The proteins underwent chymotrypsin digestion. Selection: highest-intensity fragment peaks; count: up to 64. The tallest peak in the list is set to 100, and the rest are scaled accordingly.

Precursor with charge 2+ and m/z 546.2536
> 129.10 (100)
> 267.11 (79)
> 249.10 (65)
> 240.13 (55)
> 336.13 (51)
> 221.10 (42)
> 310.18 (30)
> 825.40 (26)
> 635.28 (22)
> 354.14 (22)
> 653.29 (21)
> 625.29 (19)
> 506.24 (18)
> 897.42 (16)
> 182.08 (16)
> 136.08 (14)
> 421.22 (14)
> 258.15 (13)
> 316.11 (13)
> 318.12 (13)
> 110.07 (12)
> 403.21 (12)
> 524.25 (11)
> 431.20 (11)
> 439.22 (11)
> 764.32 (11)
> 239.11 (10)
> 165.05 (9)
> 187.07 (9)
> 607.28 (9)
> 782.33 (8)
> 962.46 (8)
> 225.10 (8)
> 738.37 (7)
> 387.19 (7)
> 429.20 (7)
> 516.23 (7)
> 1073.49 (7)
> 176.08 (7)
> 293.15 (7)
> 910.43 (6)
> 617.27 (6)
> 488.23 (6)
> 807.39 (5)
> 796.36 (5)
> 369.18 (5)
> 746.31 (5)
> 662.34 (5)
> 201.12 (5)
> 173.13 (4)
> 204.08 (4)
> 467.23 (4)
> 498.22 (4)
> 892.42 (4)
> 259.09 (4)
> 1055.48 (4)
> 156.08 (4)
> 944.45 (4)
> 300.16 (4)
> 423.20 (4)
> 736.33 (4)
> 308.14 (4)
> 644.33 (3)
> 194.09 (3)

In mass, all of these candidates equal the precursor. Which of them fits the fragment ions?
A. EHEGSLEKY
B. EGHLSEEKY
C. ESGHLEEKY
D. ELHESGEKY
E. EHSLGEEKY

E: EHSLGEEKY. Tally of matched b and y ions: 9 for A, 9 for B, 8 for C, 7 for D and 14 for E.

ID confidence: firm, 99%
Interpreted peaks: {"y1": 182.08, "y2": 310.18, "y3": 439.22, "y5": 625.29, "y6": 738.37, "y7": 825.40, "y8": 962.46, "b2": 267.11, "b3": 354.14, "b4": 467.23, "b5": 524.25, "b6": 653.29, "b7": 782.33, "b8": 910.43, "y2-17": 293.15, "y7-18": 807.39, "y8-18": 944.45, "b2-18": 249.10, "b3-18": 336.13, "b5-18": 506.24, "b6-18": 635.28, "b7-18": 764.32, "b8-18": 892.42, "a2": 239.11, "internal-SL-28": 173.13, "internal-GE": 187.07, "internal-SL": 201.12, "internal-HS": 225.10, "internal-EK-18": 240.13, "internal-EK": 258.15, "internal-EE": 259.09, "internal-LGE": 300.16, "internal-GEE": 316.11, "internal-EEK-18": 369.18, "internal-EEK": 387.19, "internal-LGEE": 429.20, "immonium H": 110.07, "immonium Y": 136.08}